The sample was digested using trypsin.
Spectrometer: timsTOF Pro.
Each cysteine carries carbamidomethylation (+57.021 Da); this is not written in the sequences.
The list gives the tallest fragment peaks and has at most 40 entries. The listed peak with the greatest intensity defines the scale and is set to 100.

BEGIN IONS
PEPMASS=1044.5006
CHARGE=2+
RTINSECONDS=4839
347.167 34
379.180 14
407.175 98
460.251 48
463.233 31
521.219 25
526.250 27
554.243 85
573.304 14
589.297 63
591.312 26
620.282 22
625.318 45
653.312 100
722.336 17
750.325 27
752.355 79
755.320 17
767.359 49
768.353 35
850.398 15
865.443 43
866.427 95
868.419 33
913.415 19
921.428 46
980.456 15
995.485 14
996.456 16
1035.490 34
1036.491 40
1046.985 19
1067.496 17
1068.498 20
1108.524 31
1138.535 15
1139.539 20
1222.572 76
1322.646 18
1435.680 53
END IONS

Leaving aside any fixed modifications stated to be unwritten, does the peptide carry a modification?
Modifications to report: none.

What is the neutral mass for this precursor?
The value is 2086.987 Da, the product of (m/z − 1.00728) and 2.

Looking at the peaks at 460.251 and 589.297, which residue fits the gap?
The gap comes to 129.046. The residue that fits is glutamate (E), residue mass 129.043.

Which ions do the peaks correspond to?
y(3) +DGR 347.167; y(4) +L 460.251; y(5) +E 589.297; y(6) +Y 752.355; y(7) +L 865.443; y(9) +NE 1108.524; y(10) +N 1222.572; y(12) +NV 1435.680; y(15)^2 +CFV 921.428; b(3) +FVC 407.175; b(4) +F 554.243; b(5) +V 653.312; b(6) +N 767.359; b(7) +V 866.427; b(8) +N 980.456; b(6)-NH3 750.325; a(3) 379.180; a(4) 526.250; a(5) 625.318; precursor-H2O^2 1035.490; internal CFVN 521.219

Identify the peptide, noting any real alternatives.
1) FVCFVNVNNELYELDGR, 99%

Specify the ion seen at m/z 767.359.
m/z 767.359 is identified as b(6), representing the first 6 residues (FVCFVN), charge 1+.

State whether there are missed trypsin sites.
No, none.